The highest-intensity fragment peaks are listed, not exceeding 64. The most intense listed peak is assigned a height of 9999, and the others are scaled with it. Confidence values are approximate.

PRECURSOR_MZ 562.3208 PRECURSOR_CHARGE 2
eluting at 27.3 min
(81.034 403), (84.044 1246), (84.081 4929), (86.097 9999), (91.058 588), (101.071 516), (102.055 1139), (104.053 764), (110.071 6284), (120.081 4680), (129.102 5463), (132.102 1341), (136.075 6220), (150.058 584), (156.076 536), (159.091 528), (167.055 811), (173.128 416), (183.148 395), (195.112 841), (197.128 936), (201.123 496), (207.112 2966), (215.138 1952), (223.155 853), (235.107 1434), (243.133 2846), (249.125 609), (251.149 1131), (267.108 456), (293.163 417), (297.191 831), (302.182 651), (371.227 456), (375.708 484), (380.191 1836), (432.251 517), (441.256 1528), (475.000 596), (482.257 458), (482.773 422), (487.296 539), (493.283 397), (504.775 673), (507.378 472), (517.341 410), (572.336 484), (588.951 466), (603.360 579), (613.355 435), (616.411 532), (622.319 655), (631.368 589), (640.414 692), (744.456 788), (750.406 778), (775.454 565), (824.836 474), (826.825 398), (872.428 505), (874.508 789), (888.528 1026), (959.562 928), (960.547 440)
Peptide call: LEHLEKLEL (near certain, 99%)
Modified residues: none
Formula: C51H86N12O16
Monoisotopic mass: 1122.6285 Da
Mass error: -1.3 ppm
Protein: Leucine-rich repeat serine/threonine-protein kinase 2 (LRRK2, Q5S007)
Location: 1010-1018
Organism: Homo sapiens
Marked peaks: {"132.10": "y1", "631.37": "y5", "744.46": "y6", "441.26": "y7(2+)", "243.13": "b2", "380.19": "b3", "493.28": "b4", "622.32": "b5", "750.41": "b6", "375.71": "b6(2+)", "432.25": "b7(2+)", "613.36": "y5-H2O", "215.14": "a2", "371.23": "int. LEK", "84.04": "imm(E-H2O)", "84.08": "imm(K-NH3)", "86.10": "imm(L/I)", "102.06": "imm(E)", "110.07": "imm(H)"}

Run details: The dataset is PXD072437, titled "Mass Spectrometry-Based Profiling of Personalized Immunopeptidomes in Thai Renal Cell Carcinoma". Sample species: Homo sapiens. Conditions of this sample: material: kidney tumour tissue; clinical group: renal cell carcinoma; extract: HLA class I immunopeptides (W6/32 immunoprecipitation); fraction: 4. There was no protease digestion in this experiment. MS used: Q Exactive HF.